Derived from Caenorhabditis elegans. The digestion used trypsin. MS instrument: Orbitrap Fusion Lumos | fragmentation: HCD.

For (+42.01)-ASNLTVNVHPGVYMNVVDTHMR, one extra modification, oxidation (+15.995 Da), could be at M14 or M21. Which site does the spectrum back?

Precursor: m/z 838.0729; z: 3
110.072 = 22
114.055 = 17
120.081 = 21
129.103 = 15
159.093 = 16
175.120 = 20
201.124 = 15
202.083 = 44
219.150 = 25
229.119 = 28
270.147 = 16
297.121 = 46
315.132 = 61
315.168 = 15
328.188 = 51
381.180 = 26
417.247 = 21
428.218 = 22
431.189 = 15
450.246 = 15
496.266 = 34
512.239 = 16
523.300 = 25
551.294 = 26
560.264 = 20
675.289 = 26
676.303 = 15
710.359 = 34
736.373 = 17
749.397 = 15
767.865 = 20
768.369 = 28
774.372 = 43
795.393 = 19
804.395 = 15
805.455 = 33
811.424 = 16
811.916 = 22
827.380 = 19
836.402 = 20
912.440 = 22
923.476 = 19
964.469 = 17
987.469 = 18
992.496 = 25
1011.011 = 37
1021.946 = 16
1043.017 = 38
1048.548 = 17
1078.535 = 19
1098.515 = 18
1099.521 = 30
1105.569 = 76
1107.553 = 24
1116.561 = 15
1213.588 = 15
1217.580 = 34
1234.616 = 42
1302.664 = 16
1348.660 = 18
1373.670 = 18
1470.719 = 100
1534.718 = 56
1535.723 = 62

M21, not M14, is consistent with y4 at 560.264, y5 at 675.289 and y6 at 774.372. The modification sits at M21, so the peptide is (+42.01)-ASNLTVNVHPGVYMNVVDTHM(+15.99)R.

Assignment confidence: 98%
Fragment annotation: 110.07 -> immonium H | 114.06 -> b1 | 175.12 -> y1 | 297.12 -> b3-18 | 315.13 -> b3 | 315.17 -> internal-SNL | 428.22 -> b4 | 450.25 -> internal-VNVH | 496.27 -> y4-64 | 512.24 -> b5-17 | 560.26 -> y4 | 675.29 -> y5 | 710.36 -> y6-64 | 767.87 -> y13^2+ | 768.37 -> y13^2+ isotope | 774.37 -> y6 | 804.40 -> y14-64^2+ | 827.38 -> y14-18^2+ | 836.40 -> y14^2+ | 923.48 -> y8-64 | 987.47 -> y8 | 992.50 -> y17^2+ | 1011.01 -> y18-64^2+ | 1043.02 -> y18^2+ | 1217.58 -> y10-64 | 1373.67 -> y12-64 | 1470.72 -> y13-64 | 1534.72 -> y13 | 1535.72 -> y13 isotope